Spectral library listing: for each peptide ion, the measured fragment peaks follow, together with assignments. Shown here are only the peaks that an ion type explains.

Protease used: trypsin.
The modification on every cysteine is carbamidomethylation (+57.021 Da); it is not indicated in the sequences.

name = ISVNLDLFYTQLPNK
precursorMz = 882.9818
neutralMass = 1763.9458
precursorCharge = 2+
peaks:
Masse 129.1018, Int. 12 <y1-H2O>
Masse 136.0759, Int. 11 <Imm-Y>
Masse 159.1124, Int. 4 <SV-CO internal>
Masse 169.0966, Int. 5 <SV-H2O internal>
Masse 173.1285, Int. 12 <a2>
Masse 183.1129, Int. 10 <b2-H2O>
Masse 183.1493, Int. 6 <LP-CO internal>
Masse 187.1082, Int. 7 <SV internal>
Masse 200.1391, Int. 6 <NL-CO internal>
Masse 201.1235, Int. 13 <b2>
Masse 211.1442, Int. 5 <LP internal>
Masse 212.1024, Int. 22 <PN internal>
Masse 214.1182, Int. 13 <VN internal>
Masse 228.1342, Int. 34 <NL internal>
Masse 230.1140, Int. 7 <TQ internal>
Masse 261.1561, Int. 10 <y2>
Masse 282.1805, Int. 10 <b3-H2O>
Masse 301.1504, Int. 12 <SVN internal>
Masse 343.1620, Int. 9 <NLD internal>
Masse 358.2081, Int. 100 <y3>
Masse 396.2213, Int. 6 <b4-H2O>
Masse 414.2322, Int. 7 <b4>
Masse 471.2932, Int. 22 <y4>
Masse 510.2889, Int. 6 <b5-NH3>
Masse 582.3259, Int. 7 <y5-NH3>
Masse 700.3955, Int. 34 <y6>
Masse 863.4673, Int. 28 <y7>
Masse 1010.5303, Int. 27 <y8>
Masse 1123.6154, Int. 20 <y9>
Masse 1238.6412, Int. 33 <y10>
Certainty: 99%

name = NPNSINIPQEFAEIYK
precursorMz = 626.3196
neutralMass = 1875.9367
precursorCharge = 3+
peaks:
Masse 129.1021, Int. 93 <y1-H2O>
Masse 130.0860, Int. 57 <y1-NH3>
Masse 136.0756, Int. 73 <Imm-Y>
Masse 147.1127, Int. 100 <y1>
Masse 212.1029, Int. 48 <b2>
Masse 310.1767, Int. 45 <y2>
Masse 348.1563, Int. 20 <EFA internal>
Masse 355.1610, Int. 46 <PQE internal>
Masse 395.1656, Int. 14 <b4-H2O>
Masse 396.1515, Int. 14 <b4-NH3>
Masse 413.1785, Int. 16 <b4>
Masse 423.2599, Int. 18 <y3>
Masse 508.2511, Int. 41 <b5-H2O>
Masse 509.2362, Int. 18 <b5-NH3>
Masse 526.2631, Int. 22 <b5>
Masse 622.2935, Int. 14 <b6-H2O>
Masse 623.3392, Int. 22 <y5>
Masse 624.3325, Int. 17 <y5 M+1>
Masse 640.3063, Int. 58 <b6>
Masse 725.3973, Int. 13 <a7>
Masse 753.3848, Int. 26 <b7>
Masse 770.4069, Int. 44 <y6>
Masse 899.4503, Int. 53 <y7>
Masse 1027.5190, Int. 19 <y8>
Masse 1124.5648, Int. 54 <y9>
Certainty: 99%

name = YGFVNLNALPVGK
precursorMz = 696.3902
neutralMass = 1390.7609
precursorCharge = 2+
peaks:
Masse 120.0809, Int. 100 <Imm-F>
Masse 129.1023, Int. 10 <y1-H2O>
Masse 130.0863, Int. 3 <y1-NH3>
Masse 136.0759, Int. 31 <Imm-Y>
Masse 147.1133, Int. 6 <y1>
Masse 169.1338, Int. 4 <PV-CO internal>
Masse 177.1025, Int. 3 <GF-CO internal>
Masse 186.0874, Int. 11 <NA internal>
Masse 186.1240, Int. 5 <y2-H2O>
Masse 193.0974, Int. 3 <a2>
Masse 197.1285, Int. 4 <PV internal>
Masse 200.1399, Int. 3 <NL-CO internal>
Masse 204.1342, Int. 26 <y2>
Masse 205.0972, Int. 5 <GF internal>
Masse 214.1189, Int. 1 <VN internal>
Masse 219.1495, Int. 12 <FV-CO internal>
Masse 221.0918, Int. 13 <b2>
Masse 228.1341, Int. 4 <NL internal>
Masse 247.1434, Int. 5 <FV internal>
Masse 254.1504, Int. 3 <PVG internal>
Masse 299.1711, Int. 6 <LNA internal>
Masse 303.2021, Int. 4 <y3>
Masse 361.1886, Int. 2 <FVN internal>
Masse 368.1605, Int. 16 <b3>
Masse 382.2443, Int. 4 <y4-H2O>
Masse 400.2556, Int. 63 <y4>
Masse 413.2151, Int. 7 <NLNA internal>
Masse 439.2346, Int. 3 <a4>
Masse 467.2297, Int. 1 <b4>
Masse 513.3428, Int. 6 <y5>
Masse 564.2402, Int. 3 <b5-NH3>
Masse 584.3804, Int. 5 <y6>
Masse 698.4166, Int. 11 <y7>
Masse 811.5033, Int. 6 <y8>
Masse 925.5482, Int. 14 <y9>
Masse 1024.6156, Int. 6 <y10>
Masse 1025.6057, Int. 3 <y10 M+1>
Certainty: 99%

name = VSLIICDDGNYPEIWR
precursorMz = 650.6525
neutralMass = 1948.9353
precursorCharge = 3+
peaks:
Masse 136.0758, Int. 74 <Imm-Y>
Masse 159.0913, Int. 2 <Imm-W>
Masse 159.1125, Int. 2 <a2>
Masse 169.0970, Int. 1 <b2-H2O>
Masse 173.1284, Int. 3 <SL-CO internal>
Masse 175.1191, Int. 10 <y1>
Masse 187.1079, Int. 5 <b2>
Masse 199.1079, Int. 6 <PE-CO internal>
Masse 199.1808, Int. 6 <LI-CO internal>
Masse 201.1240, Int. 2 <SL internal>
Masse 227.1027, Int. 9 <PE internal>
Masse 227.1760, Int. 5 <LI internal>
Masse 274.1231, Int. 3 <IC internal>
Masse 276.0650, Int. 7 <CD internal>
Masse 282.1815, Int. 29 <b3-H2O>
Masse 300.1940, Int. 9 <b3>
Masse 314.2068, Int. 8 <SLI internal>
Masse 340.1867, Int. 5 <PEI internal>
Masse 344.1711, Int. 5 <y2-NH3>
Masse 361.1986, Int. 12 <y2>
Masse 385.2805, Int. 10 <a4>
Masse 389.1497, Int. 2 <ICD internal>
Masse 391.0927, Int. 2 <CDD internal>
Masse 395.2640, Int. 2 <b4-H2O>
Masse 402.1245, Int. 1 <DDGN internal>
Masse 413.2765, Int. 12 <b4>
Masse 427.2921, Int. 2 <SLII internal>
Masse 457.2561, Int. 1 <y3-NH3>
Masse 474.2832, Int. 20 <y3>
Masse 504.1763, Int. 1 <ICDD internal>
Masse 526.3650, Int. 2 <b5>
Masse 585.3124, Int. 2 <y4-H2O>
Masse 603.3262, Int. 19 <y4>
Masse 683.3561, Int. 2 <y5-NH3>
Masse 700.3776, Int. 100 <y5>
Masse 863.4464, Int. 10 <y6>
Masse 977.4854, Int. 2 <y7>
Masse 1034.5050, Int. 5 <y8>
Masse 1149.5372, Int. 2 <y9>
Masse 1264.5518, Int. 2 <y10>
Certainty: 99%